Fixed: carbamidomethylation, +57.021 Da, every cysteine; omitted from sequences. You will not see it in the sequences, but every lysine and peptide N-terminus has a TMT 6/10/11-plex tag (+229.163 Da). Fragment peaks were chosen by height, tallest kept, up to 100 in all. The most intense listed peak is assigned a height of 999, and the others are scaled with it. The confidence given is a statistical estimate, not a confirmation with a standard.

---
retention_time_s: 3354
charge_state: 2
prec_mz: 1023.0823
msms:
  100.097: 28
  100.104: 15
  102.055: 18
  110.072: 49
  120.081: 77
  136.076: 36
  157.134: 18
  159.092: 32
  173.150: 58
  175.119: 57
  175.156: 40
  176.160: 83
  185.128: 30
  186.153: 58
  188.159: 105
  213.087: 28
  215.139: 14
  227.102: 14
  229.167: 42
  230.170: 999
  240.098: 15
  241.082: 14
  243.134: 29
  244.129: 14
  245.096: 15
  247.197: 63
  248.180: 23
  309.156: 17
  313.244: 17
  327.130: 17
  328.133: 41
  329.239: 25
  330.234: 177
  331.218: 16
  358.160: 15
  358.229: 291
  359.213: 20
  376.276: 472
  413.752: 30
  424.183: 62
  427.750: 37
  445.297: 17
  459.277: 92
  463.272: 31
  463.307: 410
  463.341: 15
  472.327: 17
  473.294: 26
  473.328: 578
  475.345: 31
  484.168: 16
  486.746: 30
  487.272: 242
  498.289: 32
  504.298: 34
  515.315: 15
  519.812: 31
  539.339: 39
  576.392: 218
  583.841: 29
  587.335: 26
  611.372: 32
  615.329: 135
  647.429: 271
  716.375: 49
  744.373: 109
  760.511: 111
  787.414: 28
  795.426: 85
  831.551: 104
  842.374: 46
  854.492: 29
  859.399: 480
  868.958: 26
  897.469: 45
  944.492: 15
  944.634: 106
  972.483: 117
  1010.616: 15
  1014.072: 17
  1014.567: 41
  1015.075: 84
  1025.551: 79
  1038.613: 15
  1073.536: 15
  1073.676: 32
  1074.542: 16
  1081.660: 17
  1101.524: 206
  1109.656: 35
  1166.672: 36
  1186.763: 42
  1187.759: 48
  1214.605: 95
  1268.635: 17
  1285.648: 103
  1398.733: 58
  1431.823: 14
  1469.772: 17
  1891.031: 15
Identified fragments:
y1 376.276
y2 463.307
y3 576.392
y4 647.429
y5 760.511
y6 831.551
y7 944.634
y8 1073.676
y9 1186.763
b1 358.229
b2 487.272
b3 615.329
b4 744.373
b5 859.399
b6 972.483
b7 1101.524
b8 1214.605
b9 1285.648
b10 1398.733
b11 1469.772
y2-H2O 445.297
b5-NH3 842.374
a1 330.234
a2 459.277
a3 587.335
a4 716.375
a6 944.492
a7 1073.536
precursor-H2O++ 1014.072
precursor-NH3++ 1014.567
int(LA-CO) 157.134
int(LA) 185.128
int(LE-CO) 215.139
int(LE) 243.134
int(EDL) 358.160
imm(E) 102.055
intact tag 230.170
precursor-NH3++ M+1 1015.075
a7 M+1 1074.542
y9 M+1 1187.759
Proposed peptide: QEQEDLELAIALSK, secure
Modified residues: only the fixed ones; Error: +2.1 ppm; Explained intensity: 68%; Cleavages seen: 13 of 13; Neutral mass: 2044.150 Da; Residues whose order the peaks leave open: none

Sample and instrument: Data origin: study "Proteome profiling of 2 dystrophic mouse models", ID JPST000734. Sample origin: Mus musculus. Sample details: strain: C57BL/6 background; material: tibialis anterior muscle; health: mixed: healthy and Duchenne muscular dystrophy models; time: 80 weeks of age; multiplexed genotypes: wild type, mdx, mdx52 (3 mice each); fraction: IEF fraction 17. Digestion: trypsin. Data were collected with HCD fragmentation on Q Exactive.